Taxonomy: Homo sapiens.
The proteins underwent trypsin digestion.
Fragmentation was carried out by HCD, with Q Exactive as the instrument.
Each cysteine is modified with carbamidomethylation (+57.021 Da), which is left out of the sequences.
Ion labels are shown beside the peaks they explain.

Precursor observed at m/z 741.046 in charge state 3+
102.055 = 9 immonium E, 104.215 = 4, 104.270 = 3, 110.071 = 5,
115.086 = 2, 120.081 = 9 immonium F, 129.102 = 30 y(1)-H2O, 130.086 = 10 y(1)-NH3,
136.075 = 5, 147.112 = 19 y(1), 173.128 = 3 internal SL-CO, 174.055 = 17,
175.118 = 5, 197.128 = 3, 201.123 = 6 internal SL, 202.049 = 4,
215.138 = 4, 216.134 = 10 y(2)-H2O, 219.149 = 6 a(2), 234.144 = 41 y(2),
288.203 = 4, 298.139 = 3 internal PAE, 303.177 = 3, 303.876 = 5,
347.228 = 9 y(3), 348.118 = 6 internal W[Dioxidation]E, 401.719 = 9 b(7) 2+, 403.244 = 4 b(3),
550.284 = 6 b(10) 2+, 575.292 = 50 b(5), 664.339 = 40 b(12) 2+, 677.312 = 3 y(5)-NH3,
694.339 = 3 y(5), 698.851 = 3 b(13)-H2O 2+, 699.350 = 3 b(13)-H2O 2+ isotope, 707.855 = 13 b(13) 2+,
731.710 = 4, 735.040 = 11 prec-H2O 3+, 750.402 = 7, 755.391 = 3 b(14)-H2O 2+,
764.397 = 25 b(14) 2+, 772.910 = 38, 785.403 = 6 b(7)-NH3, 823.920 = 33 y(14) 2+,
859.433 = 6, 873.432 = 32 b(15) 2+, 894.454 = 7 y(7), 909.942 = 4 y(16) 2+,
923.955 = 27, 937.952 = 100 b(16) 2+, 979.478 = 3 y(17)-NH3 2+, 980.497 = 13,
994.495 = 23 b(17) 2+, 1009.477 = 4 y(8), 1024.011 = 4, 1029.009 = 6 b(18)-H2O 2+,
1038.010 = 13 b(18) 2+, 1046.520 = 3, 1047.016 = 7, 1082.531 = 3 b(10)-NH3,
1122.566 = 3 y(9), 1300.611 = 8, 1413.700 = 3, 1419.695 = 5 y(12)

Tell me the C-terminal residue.
Lysine, written K.

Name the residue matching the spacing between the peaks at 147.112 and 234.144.
Gap: 87.032 | Match: serine (S) | Residue mass: 87.032

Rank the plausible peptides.
FVRGDARPAEIDSLW[Dioxidation]EISK
Confidence in the match: 90%

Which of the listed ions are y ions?
y1, y2, y3, y5, y7, y8, y9, y12, y14 and y16.

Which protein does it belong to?
NADH dehydrogenase [ubiquinone] flavoprotein 1, mitochondrial (NDUFV1, P49821), residues 399 to 417.

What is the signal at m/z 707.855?
m/z 707.855 is assigned as b(13) 2+, that is, the first 13 residues (FVRGDARPAEIDS), charge 2+.

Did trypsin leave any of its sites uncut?
Cleavage did not occur after R3; the total is 1.